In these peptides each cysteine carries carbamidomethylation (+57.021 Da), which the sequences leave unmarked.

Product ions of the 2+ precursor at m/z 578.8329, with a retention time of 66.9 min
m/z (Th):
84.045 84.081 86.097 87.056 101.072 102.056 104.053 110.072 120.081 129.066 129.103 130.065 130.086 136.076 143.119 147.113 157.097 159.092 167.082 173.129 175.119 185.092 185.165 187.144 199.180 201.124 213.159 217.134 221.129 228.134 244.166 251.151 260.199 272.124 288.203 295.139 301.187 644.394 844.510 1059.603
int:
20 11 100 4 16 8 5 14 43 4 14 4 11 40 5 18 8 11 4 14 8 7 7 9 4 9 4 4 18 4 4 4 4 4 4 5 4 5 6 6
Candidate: PSQSIAEALIK 0.99
Mods: none | Molecular formula: C51H89N13O17 | Calculated monoisotopic mass: 1155.6499 Da | Share of listed intensity explained: 52% | Bond coverage: 6 of 10 | Order not shown by the fragments: S4-I5, A6-L9
Annotated peaks:
mz,ion
86.10,imm(L/I)
84.05,imm(E-H2O)
147.11,y1
101.07,imm(Q)
129.10,y1-H2O
84.08,imm(K-NH3)
130.09,y1-NH3
157.10,a2
102.06,imm(E)
185.09,b2
844.51,y8
1059.60,y10
295.14,b3-H2O
644.39,y6
260.20,y2
272.12,internal AEA
167.08,b2-H2O

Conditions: Protease for the digest: trypsin. MS/MS fragmentation: HCD.